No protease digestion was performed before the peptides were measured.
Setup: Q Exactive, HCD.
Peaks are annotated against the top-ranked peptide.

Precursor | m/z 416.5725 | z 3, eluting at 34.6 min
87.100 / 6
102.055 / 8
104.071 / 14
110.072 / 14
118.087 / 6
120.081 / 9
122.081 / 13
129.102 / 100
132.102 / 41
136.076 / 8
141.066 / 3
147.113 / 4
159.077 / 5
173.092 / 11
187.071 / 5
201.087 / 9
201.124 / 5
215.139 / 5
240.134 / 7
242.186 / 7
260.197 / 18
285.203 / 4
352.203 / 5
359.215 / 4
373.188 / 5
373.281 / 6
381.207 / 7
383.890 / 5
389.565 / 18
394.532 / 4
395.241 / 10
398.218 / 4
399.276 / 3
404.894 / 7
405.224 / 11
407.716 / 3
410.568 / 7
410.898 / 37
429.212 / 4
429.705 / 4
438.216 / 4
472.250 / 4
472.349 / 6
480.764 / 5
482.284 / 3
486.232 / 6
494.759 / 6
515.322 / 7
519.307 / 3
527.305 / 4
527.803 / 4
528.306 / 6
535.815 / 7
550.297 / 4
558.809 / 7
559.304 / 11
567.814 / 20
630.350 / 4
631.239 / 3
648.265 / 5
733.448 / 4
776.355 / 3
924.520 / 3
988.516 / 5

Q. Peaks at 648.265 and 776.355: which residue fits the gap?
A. The gap amounts to 128.090; the matching residue is lysine (K) at residue mass 128.095.

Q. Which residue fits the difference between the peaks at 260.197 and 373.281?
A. Peak-to-peak difference 113.084; matches leucine or isoleucine (L/I), residue mass 113.084.

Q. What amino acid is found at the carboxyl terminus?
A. L/I (leucine or isoleucine).

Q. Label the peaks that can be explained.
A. {"132.102": "y1 +L", "260.197": "y2 +K", "373.281": "y3 +I", "472.349": "y4 +V", "648.265": "b5", "776.355": "b6 +K", "438.216": "b7(2+) +V", "988.516": "b8 +I", "494.759": "b8(2+)", "558.809": "b9(2+) +K", "242.186": "y2-H2O", "240.134": "b2-H2O", "631.239": "b5-NH3", "429.212": "b7-H2O(2+)", "429.705": "b7-NH3(2+)", "924.520": "b8-CH4SO", "550.297": "b9-NH3(2+)", "395.241": "prec-CH4SO(3+)", "410.568": "prec-H2O(3+)", "410.898": "prec-NH3(3+)", "102.055": "immonium E"}

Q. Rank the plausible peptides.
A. KEM[Oxidation]QDKVIKL (99%)

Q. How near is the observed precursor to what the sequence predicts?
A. From the calculated m/z, 416.5724, an error of +0.1 ppm follows.